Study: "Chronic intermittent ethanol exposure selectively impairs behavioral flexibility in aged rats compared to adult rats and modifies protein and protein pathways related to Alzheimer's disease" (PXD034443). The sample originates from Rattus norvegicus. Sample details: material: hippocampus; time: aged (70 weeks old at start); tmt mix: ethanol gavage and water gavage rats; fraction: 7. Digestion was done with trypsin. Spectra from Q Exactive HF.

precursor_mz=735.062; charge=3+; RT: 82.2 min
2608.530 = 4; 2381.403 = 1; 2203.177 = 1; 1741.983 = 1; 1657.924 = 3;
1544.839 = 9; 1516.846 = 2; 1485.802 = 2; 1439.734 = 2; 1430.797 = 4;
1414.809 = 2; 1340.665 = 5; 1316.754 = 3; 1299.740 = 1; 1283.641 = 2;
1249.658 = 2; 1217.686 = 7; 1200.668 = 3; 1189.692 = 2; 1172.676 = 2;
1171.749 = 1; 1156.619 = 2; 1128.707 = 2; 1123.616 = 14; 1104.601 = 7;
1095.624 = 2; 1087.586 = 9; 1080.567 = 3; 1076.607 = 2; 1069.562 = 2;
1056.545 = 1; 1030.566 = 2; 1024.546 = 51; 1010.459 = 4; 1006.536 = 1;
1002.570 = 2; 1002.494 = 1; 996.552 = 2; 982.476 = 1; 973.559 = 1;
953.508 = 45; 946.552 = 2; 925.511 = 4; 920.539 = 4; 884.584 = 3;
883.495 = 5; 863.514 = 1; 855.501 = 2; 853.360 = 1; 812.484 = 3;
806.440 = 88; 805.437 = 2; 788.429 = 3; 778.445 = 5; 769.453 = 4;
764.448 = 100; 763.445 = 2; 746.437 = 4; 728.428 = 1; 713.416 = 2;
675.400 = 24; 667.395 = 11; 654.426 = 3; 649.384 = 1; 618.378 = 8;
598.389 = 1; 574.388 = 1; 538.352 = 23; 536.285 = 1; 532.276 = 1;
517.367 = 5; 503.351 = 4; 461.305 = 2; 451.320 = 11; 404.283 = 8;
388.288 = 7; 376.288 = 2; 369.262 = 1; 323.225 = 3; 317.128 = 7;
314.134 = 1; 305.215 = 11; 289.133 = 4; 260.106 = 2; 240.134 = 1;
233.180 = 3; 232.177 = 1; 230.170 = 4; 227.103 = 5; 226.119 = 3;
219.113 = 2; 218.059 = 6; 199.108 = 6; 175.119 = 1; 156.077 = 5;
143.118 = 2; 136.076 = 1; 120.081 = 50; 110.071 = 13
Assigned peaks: 451.320 (y1 +K(+304.21)); 538.352 (y2 +S); 667.395 (y3 +E); 764.448 (y4 +P); 863.514 (y5 +V); 920.539 (y6 +G); 1080.567 (y7 +C(+57.02)); 404.283 (b1 +(+304.21)-V); 503.351 (b2 +V); 618.378 (b3 +D); 675.400 (b4 +G); 806.440 (b5 +M); 953.508 (b6 +F); 1024.546 (b7 +A); 1123.616 (b8 +V); 1283.641 (b9 +C(+57.02)); 1340.665 (b10 +G); 1439.734 (b11 +V); 649.384 (y3-H2O); 746.437 (y4-H2O); 532.276 (y7-NH3 2+); 788.429 (b5-H2O); 1006.536 (b7-H2O); 376.288 (a1); 778.445 (a5); 925.511 (a6); 996.552 (a7); 1095.624 (a8); 2203.177 (precursor); 199.108 (PE-CO internal); 218.059 (C(+57.02)G internal); 219.113 (FA internal); 227.103 (PE internal); 260.106 (VC(+57.02) internal); 314.134 (PES internal); 317.128 (VC(+57.02)G internal); 120.081 (F immonium); 305.215 (cleaved tag)
Match: (+304.21)-VVDGMFAVC(+57.02)GVPESK(+304.21)
Confidence: very strong
Other possibilities: nothing close
Modifications: a TMTpro tag on the N-terminus, carbamidomethylation on C9 and a TMTpro tag on K15
Chemical formula: C85[13C]14H161N19[15N]4O28S2
Explained intensity: 75%
Measured neutral mass: 2202.164 Da